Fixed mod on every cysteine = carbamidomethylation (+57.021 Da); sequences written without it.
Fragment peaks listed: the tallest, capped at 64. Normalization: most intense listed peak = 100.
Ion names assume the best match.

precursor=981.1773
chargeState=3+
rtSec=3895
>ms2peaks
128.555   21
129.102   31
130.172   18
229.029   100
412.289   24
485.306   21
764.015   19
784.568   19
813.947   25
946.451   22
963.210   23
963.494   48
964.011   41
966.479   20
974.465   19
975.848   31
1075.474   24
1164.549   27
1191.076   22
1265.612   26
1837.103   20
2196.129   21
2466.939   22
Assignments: 129.102 (y1-H2O+), 412.289 (b4+), 485.306 (y5+), 813.947 (b15++), 963.494 (y19++), 1265.612 (y25++)
ID: KGIIDSTVSDQRQVVAVTGDGTNDGPALK (0.60); or other (0.40)

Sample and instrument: Source organism: Homo sapiens. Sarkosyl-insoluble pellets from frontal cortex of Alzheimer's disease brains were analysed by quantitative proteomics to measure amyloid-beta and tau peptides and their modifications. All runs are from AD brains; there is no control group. The protein sample was treated with Lys-N for digestion. The measurements used Orbitrap Eclipse as the mass spectrometer and HCD for fragmentation.